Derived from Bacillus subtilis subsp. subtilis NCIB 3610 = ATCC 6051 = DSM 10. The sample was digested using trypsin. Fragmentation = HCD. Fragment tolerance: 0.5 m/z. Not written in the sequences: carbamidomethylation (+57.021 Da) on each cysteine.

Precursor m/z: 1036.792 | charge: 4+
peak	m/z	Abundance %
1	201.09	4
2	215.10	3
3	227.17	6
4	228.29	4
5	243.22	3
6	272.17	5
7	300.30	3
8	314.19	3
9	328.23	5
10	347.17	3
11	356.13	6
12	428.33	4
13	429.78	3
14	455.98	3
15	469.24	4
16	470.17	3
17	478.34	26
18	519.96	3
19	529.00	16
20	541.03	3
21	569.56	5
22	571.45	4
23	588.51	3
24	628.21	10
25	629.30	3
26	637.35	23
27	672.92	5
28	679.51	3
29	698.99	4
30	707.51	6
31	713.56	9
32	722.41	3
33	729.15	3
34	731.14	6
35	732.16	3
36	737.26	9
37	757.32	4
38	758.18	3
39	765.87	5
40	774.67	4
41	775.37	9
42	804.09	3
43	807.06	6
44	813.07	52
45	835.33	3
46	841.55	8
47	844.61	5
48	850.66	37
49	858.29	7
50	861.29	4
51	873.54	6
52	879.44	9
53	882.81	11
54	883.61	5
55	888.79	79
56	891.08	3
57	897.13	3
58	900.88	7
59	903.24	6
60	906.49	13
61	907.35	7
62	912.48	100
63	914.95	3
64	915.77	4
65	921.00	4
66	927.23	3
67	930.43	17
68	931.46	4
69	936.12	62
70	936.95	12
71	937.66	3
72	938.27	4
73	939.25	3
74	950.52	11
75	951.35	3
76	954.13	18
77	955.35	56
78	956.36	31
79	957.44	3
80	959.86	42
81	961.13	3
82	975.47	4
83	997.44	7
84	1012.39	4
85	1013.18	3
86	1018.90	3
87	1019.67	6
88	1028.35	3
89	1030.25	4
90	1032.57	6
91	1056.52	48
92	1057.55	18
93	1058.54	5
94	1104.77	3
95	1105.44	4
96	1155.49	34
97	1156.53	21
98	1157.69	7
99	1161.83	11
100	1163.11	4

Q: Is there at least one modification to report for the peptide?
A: No.

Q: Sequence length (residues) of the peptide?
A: The peptide has 40 residues.

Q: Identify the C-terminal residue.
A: Residue: arginine (R).

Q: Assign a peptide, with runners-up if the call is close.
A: RRDQVGMTITDAIGQSVAHTAINLNAAAIVTPTESGHTAR (prob. 99%)

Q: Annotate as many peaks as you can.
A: b25(3+) (888.79) | b27(3+) (936.12) | y9 (955.35) | y10 (1056.52) | b28(3+) (959.86) | b24(3+) (850.66) | y11 (1155.49) | y9 iso1 (956.36) | y9(2+) (478.34) | b11(2+) or b5-H2O (637.35) | y11 iso1 (1156.53) | y10(2+) or b9(2+) (529.00) | b22(2+) (1161.83) | b18(2+) (950.52) | y6 (628.21) | b21(3+) (737.26) | b20(3+) (713.56) | y8 (858.29) | y7 (757.32) | y6 iso1 (629.30) | y3 (347.17)

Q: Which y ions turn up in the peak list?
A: y3, y6, y7, y8, y9, y10 and y11.

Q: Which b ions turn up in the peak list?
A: b18, b20, b21, b22, b24, b25, b27 and b28.

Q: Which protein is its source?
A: Pyruvate kinase (pyk, P80885), residues 348 to 387.